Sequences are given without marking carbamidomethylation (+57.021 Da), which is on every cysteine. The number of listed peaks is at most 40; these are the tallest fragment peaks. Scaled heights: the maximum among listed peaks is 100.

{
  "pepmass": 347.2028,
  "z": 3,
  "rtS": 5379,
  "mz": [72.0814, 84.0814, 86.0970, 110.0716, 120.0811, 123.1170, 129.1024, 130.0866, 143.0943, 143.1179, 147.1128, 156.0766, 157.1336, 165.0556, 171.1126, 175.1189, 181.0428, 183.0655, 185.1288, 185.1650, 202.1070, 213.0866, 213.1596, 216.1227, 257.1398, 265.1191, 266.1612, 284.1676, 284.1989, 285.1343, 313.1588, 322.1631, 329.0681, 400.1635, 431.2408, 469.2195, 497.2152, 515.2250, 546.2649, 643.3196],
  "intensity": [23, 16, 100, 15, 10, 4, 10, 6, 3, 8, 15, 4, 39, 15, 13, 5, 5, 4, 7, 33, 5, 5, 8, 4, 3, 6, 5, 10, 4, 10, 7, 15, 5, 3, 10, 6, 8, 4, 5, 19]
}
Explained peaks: {"y1 +K": 147.1128, "y2 +H": 284.1676, "y3 +F": 431.2408, "y3++": 216.1227, "y4 +D": 546.2649, "y5 +P": 643.3196, "y5++": 322.1631, "b2 +LV": 213.1596, "b3 +A": 284.1989, "y1-H2O": 129.1024, "y1-NH3": 130.0866, "y2-H2O": 266.1612, "y4-NH3++": 265.1191, "y5-H2O++": 313.1588, "a2": 185.1650, "internal VA-CO": 143.1179, "internal AL-CO": 157.1336, "internal VA": 171.1126, "internal AL": 185.1288, "internal PD": 213.0866, "internal FH-CO": 257.1398, "internal FH": 285.1343, "internal DFH": 400.1635, "internal PDFH": 497.2152, "V immonium": 72.0814, "K-NH3 immonium": 84.0814, "L/I immonium": 86.0970, "H immonium": 110.0716, "F immonium": 120.0811}
Assignment: LVALPDFHK (confident)
Modified residues: none
Calculated mass: 1038.5862 Da
Precursor error: +0.3 ppm
From protein: BACK domain-containing protein (C27D8.2, Q93289)
Protein positions: 178-186
Species: Caenorhabditis elegans
Precursor neutral mass: 1038.587 Da
Order not fixed by the main ion series: L1-V2

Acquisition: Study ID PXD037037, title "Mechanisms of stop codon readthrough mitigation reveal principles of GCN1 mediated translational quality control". The study's record names Caenorhabditis elegans and Homo sapiens. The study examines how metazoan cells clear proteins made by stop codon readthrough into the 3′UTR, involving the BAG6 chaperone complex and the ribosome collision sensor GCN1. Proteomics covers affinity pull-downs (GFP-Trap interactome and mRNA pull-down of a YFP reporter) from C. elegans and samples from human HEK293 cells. The digest was prepared with trypsin. Mass spectrometer: Q Exactive HF. Fragmentation method: HCD.